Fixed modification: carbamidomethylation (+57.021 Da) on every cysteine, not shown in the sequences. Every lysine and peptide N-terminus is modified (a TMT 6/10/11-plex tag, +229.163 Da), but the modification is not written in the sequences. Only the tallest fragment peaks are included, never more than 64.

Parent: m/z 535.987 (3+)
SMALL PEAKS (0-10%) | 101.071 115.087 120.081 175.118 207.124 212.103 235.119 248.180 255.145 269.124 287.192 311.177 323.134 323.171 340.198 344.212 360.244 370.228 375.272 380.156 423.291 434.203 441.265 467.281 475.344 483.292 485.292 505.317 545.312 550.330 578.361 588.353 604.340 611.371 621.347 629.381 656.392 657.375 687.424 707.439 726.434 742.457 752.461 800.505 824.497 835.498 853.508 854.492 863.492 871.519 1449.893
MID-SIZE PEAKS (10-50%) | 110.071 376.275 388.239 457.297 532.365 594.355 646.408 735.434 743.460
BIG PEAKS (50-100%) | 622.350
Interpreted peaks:
376.275 → y1 +K
475.344 → y2 +V
532.365 → y3 +G
646.408 → y4 +N
743.460 → y5 +P
871.519 → y6 +Q
287.192 → b1 +G
388.239 → b2 +T
485.292 → b3 +P
622.350 → b4 +H
735.434 → b5 +I
863.492 → b6 +Q
629.381 → y4-NH3
726.434 → y5-NH3
854.492 → y6-NH3
370.228 → b2-H2O
467.281 → b3-H2O
604.340 → b4-H2O
360.244 → a2
457.297 → a3
594.355 → a4
707.439 → a5
835.498 → a6
207.124 → int PH-CO
212.103 → int PN
235.119 → int PH
269.124 → int PNG
101.071 → imm(Q)
110.071 → imm(H)
Match: GTPHIQPNGVK
Certainty: confident, 99%
Molecular formula: C66[13C]8H122N18[15N]2O19
Monoisotopic mass: 1604.9404 Da
Share of listed intensity explained: 82%
Cleavages seen: 10 of 10
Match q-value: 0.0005
Measured neutral mass: 1604.939 Da
Stretches of unproven order: none

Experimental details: Taxon: Staphylococcus aureus. Conditions of this sample: tmt mix: ticagrelor doses and temperatures (2D thermal proteome profiling). Cleaved with trypsin. The instrument used was Q Exactive.